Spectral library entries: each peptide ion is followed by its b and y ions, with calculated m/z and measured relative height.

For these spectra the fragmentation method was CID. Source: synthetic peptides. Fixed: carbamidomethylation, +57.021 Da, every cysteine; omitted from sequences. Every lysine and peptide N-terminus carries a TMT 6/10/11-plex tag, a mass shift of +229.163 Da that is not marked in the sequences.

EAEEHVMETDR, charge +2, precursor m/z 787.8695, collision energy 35
<pre>
359.213 / 38 "b1"
375.676 / 8 "y6^2"
391.194 / 25 "y3"
413.201 / 43 "b5^2"
430.250 / 20 "b2"
462.735 / 20 "b6^2"
508.727 / 5 "y8^2"
520.236 / 8 "y4"
528.255 / 18 "b7^2"
559.292 / 48 "b3"
573.248 / 5 "y9^2"
592.776 / 15 "b8^2"
608.767 / 10 "y10^2"
643.300 / 12 "b9^2"
651.277 / 25 "y5"
688.335 / 100 "b4"
700.814 / 22 "b10^2"
750.345 / 30 "y6"
825.394 / 55 "b5"
887.404 / 67 "y7"
924.462 / 55 "b6"
1016.447 / 35 "y8"
1055.503 / 22 "b7"
1145.489 / 18 "y9"
1184.546 / 38 "b8"
1216.526 / 43 "y10"
1285.593 / 5 "b9"
1400.620 / 92 "b10"
</pre>

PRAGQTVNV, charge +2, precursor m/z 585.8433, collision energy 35
<pre>
232.129 / 4 "y2"
370.224 / 2 "b5^2"
420.748 / 11 "b6^2"
470.282 / 24 "b7^2"
483.324 / 3 "b2"
527.304 / 100 "b8^2"
554.361 / 10 "b3"
560.304 / 1 "y5"
611.383 / 1 "b4"
739.441 / 3 "b5"
840.489 / 4 "b6"
939.557 / 15 "b7"
1053.600 / 1 "b8"
</pre>

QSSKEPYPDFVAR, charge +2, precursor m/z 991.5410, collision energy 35
<pre>
345.224 / 1 "y3"
358.229 / 4 "b1"
445.261 / 3 "b2"
492.293 / 83 "y4"
532.293 / 1 "b3"
558.327 / 2 "b6^2"
607.320 / 3 "y5"
639.858 / 5 "b7^2"
704.373 / 20 "y6"
745.898 / 14 "b9^2"
769.414 / 7 "y11^2"
812.930 / 11 "y12^2"
819.432 / 11 "b10^2"
867.436 / 2 "y7"
868.967 / 17 "b11^2"
889.551 / 17 "b4"
904.485 / 14 "b12^2"
964.489 / 68 "y8"
1018.593 / 63 "b5"
1093.531 / 8 "y9"
1115.646 / 3 "b6"
1278.709 / 20 "b7"
1450.789 / 5 "y10"
1490.789 / 100 "b9"
1537.821 / 5 "y11"
1624.853 / 13 "y12"
1637.858 / 2 "b10"
1736.926 / 4 "b11"
1807.963 / 14 "b12"
</pre>

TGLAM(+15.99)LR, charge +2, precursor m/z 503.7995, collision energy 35
<pre>
175.119 / 53 "y1"
253.641 / 1 "y4^2"
288.203 / 22 "y2"
331.218 / 31 "b1"
388.239 / 52 "b2"
435.238 / 6 "y3"
572.361 / 85 "b4"
619.360 / 22 "y5"
676.381 / 78 "y6"
719.396 / 100 "b5"
832.480 / 66 "b6"
</pre>

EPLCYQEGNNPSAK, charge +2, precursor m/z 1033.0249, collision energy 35
<pre>
359.213 / 35 "b1"
376.276 / 22 "y1"
447.313 / 15 "y2"
456.266 / 6 "b2"
534.345 / 9 "y3"
569.350 / 15 "b3"
631.398 / 100 "y4"
729.380 / 25 "b4"
745.441 / 27 "y5"
748.854 / 2 "y11^2"
853.922 / 44 "y13^2"
859.484 / 10 "y6"
892.444 / 19 "b5"
916.505 / 67 "y7"
1020.502 / 10 "b6"
1045.548 / 23 "y8"
1149.545 / 41 "b7"
1173.606 / 18 "y9"
1206.566 / 8 "b8"
1320.609 / 22 "b9"
1336.669 / 26 "y10"
1434.652 / 49 "b10"
1496.700 / 16 "y11"
1531.705 / 2 "b11"
1609.784 / 2 "y12"
1618.737 / 6 "b12"
1689.774 / 19 "b13"
1706.837 / 59 "y13"
</pre>

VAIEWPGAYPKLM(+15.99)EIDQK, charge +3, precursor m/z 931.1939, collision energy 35
<pre>
329.239 / 15 "b1"
376.276 / 9 "y1"
400.276 / 20 "b2"
504.334 / 68 "y2"
513.360 / 29 "b3"
619.361 / 12 "y3"
642.402 / 87 "b4"
732.445 / 14 "y4"
788.463 / 35 "y9^2"
828.482 / 79 "b5"
835.987 / 28 "b11^2"
861.488 / 10 "y5"
869.994 / 11 "y10^2"
892.529 / 23 "b12^2"
905.513 / 4 "y11^2"
934.024 / 6 "y12^2"
966.047 / 6 "b13^2"
982.556 / 100 "b7"
1008.523 / 11 "y6"
1030.568 / 17 "b14^2"
1053.593 / 21 "b8"
1075.590 / 44 "y14^2"
1087.110 / 8 "b15^2"
1121.607 / 5 "y7"
1140.111 / 30 "y15^2"
1144.624 / 89 "b16^2"
1196.653 / 19 "y16^2"
1208.653 / 4 "b17^2"
1216.656 / 30 "b9"
1232.172 / 35 "y17^2"
1575.918 / 7 "y9"
1738.981 / 1 "y10"
1810.018 / 1 "y11"
1964.093 / 1 "y13"
</pre>